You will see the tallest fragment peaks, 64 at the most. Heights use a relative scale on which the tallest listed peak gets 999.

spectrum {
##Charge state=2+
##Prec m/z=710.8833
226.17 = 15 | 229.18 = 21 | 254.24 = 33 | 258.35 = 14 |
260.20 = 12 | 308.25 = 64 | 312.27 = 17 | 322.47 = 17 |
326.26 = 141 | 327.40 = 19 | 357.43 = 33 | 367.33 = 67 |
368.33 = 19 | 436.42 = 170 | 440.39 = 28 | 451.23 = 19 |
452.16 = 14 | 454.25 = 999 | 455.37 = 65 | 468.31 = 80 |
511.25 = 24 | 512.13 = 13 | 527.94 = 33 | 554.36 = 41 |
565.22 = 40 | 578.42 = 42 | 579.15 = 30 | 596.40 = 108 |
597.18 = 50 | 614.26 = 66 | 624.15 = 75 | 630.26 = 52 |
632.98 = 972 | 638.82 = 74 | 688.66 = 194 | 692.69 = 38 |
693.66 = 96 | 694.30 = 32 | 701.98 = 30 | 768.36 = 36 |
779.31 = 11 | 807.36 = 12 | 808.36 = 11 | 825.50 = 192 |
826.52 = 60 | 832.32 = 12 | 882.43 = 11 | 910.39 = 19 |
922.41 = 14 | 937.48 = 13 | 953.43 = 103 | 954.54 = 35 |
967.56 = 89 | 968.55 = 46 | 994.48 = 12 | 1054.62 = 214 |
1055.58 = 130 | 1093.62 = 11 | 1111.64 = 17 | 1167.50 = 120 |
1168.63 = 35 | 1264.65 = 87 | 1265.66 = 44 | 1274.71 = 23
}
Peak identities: 260.20 is y2 +LK, 357.43 is y3 +P, 454.25 is y4 +P, 614.26 is y5 +C(cam), 825.50 is y7 +NP, 953.43 is y8 +Q, 1054.62 is y9 +T, 527.94 is y9 2+, 1167.50 is y10 +I, 1264.65 is y11 +P, 632.98 is y11 2+, 254.24 is b2 +(cam)-VP, 367.33 is b3 +I, 468.31 is b4 +T, 596.40 is b5 +Q, 967.56 is b8 +NPC(cam), 1274.71 is b11 +PPL, 436.42 is y4-H2O, 694.30 is y6-NH3, 578.42 is b5-H2O, 579.15 is b5-NH3, 440.39 is a4, 701.98 is precursor-H2O 2+, 368.33 is b3 iso1, 455.37 is y4 iso1, 826.52 is y7 iso1, 954.54 is y8 iso1, 968.55 is b8 iso1, 1055.58 is y9 iso1, 1168.63 is y10 iso1, 1265.66 is y11 iso1
Suggested sequence: (cam)-VPITQNPC(cam)PPLK 90%
Mods: carbamidomethylation on the N-terminus and carbamidomethylation on C8
Formula: C63H105N17O18S
Calculated mass: 1419.7544 Da
Precursor mass error: -1.7 ppm
Backbone bonds with an ion: 10 of 11
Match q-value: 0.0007
Observed mass: 1419.752 Da

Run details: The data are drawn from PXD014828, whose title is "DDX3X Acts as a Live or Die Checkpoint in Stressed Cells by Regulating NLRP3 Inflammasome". Species of origin: Mus musculus. Experimental condition: material: bone marrow-derived macrophages; extract: antibody immunoprecipitate, in-gel trypsin/LysC digest. The proteins were cleaved with trypsin. Analysis was carried out on Q Exactive. Fragments were measured at unit resolution, so match them within 0.5 m/z.